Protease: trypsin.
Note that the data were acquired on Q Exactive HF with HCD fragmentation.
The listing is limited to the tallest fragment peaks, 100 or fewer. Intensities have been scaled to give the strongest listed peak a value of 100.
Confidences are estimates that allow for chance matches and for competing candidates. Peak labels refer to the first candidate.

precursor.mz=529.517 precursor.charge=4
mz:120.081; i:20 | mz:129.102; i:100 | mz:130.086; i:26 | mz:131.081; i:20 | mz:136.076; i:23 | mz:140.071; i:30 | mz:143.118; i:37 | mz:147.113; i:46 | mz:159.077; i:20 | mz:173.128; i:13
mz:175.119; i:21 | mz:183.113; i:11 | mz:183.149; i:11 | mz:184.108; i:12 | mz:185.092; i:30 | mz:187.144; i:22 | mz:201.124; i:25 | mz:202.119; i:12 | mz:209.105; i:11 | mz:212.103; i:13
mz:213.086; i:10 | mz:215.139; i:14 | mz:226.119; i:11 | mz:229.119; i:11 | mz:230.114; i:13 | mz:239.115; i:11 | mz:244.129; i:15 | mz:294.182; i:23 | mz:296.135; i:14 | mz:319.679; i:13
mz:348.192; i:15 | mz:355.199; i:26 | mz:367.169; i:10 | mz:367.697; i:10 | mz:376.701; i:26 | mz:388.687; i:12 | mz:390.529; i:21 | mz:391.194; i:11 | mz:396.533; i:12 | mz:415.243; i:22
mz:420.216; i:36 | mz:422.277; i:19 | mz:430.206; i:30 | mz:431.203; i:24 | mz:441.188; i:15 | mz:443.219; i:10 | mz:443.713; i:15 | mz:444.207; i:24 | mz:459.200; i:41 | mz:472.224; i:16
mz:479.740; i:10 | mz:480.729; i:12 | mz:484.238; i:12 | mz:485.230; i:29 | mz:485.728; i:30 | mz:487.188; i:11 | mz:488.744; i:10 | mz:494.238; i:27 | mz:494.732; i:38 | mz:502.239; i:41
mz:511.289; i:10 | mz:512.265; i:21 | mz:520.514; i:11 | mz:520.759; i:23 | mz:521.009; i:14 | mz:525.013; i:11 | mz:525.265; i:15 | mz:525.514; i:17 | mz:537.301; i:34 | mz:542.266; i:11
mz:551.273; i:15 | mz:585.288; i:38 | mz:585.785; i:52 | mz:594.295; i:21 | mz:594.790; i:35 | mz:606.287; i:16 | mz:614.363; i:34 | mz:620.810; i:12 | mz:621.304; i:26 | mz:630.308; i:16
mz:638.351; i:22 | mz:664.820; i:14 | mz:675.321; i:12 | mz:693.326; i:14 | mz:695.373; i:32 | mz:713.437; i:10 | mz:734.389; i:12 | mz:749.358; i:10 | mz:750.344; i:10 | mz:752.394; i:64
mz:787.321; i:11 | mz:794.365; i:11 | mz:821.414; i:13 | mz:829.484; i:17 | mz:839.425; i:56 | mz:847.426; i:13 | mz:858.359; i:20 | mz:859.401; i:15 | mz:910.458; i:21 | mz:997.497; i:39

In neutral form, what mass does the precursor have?
2114.039 Da. Working: subtract the proton mass 1.00728 from the m/z, then multiply by 4.

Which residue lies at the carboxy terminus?
Lysine (K).

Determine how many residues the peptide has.
Residues: 20.

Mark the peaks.
  147.113 y1+ +K
  294.182 y2+ +F
  422.277 y3+ +K
  537.301 y4+ +D
  638.351 y5+ +T
  319.679 y5++
  695.373 y6+ +G
  348.192 y6++
  752.394 y7+ +G
  376.701 y7++
  839.425 y8+ +S
  420.216 y8++
  910.458 y9+ +A
  997.497 y10+ +S
  230.114 b2+ +QT
  129.102 y1-H2O+
  130.086 y1-NH3+
  734.389 y7-H2O+
  367.697 y7-H2O++
  821.414 y8-H2O+
  212.103 b2-H2O+
  213.086 b2-NH3+
  484.238 b5-NH3+
  621.304 b6-NH3+
  749.358 b7-H2O+
  750.344 b7-NH3+
  443.713 b8-H2O++
  444.207 b8-NH3++
  494.238 b9-H2O++
  494.732 b9-NH3++
  551.273 b10-NH3++
  594.295 b11-H2O++
  594.790 b11-NH3++
  630.308 b12-NH3++
  202.119 a2+
  525.013 parent-H2O++++
  525.265 parent-NH3++++
  131.081 internal TG-CO
  159.077 internal TG
  173.128 internal LS-CO
  183.113 internal LS-H2O
  187.144 internal IT-CO
  201.124 internal LS
  215.139 internal IT
  239.115 internal TH
  244.129 internal DK
  120.081 F immonium
  525.514 parent-NH3++++ isotope

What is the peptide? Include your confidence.
QTGITHEHTLSASGGTDKFK
How sure: very high, 99%